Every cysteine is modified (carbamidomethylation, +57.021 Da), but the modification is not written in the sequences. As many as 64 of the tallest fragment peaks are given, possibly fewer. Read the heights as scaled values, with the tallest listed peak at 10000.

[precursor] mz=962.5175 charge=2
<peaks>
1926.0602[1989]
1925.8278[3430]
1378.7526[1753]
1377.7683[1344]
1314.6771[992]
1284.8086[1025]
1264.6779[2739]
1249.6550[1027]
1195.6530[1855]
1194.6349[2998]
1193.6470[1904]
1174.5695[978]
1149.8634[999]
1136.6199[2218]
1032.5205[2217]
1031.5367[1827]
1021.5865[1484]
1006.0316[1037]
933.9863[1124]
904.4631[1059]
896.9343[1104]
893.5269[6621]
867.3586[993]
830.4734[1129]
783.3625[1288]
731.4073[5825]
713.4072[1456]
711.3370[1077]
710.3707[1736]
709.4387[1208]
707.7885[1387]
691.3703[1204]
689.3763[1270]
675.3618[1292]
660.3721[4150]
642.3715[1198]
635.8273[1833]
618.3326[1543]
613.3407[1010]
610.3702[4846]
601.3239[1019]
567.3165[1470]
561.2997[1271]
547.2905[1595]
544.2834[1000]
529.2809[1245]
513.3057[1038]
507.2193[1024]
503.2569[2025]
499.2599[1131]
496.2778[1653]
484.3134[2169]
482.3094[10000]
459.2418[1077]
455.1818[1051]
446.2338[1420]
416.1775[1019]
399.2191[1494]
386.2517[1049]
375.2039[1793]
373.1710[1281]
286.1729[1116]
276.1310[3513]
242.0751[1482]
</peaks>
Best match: FQVTALAGDQPSVQPPLR (very strong)
Formula: C86H138N24O26
Precursor mass error: -0.5 ppm
Share of listed intensity explained: 48%
Source protein: Filamin-A (FLNA, P21333)
Organism: Homo sapiens
Observed mass: 1923.020 Da
Termini: one end was not made by the enzyme
Residues the ladder does not order: F1-Q2, T4-A5, P11-S12, P15-R18
Peak labels:
y(4)	482.3094
y(5)	610.3702
y(6)	709.4387
y(8)	893.5269
y(9)	1021.5865
y(10)	1136.6199
y(11)	1193.6470
y(12)	1264.6779
y(13)	1377.7683
y(13)^2	689.3763
b(2)	276.1310
b(3)	375.2039
b(5)	547.2905
b(6)	660.3721
b(7)	731.4073
b(10)	1031.5367
b(13)	1314.6771
b(5)-H2O	529.2809
b(6)-H2O	642.3715
b(7)-H2O	713.4072

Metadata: Sample species: Homo sapiens. Enzymatic digestion was performed using trypsin. Recorded on timsTOF Pro. Processing: isotope clusters collapsed and converted to charge 1; other peaks left as measured.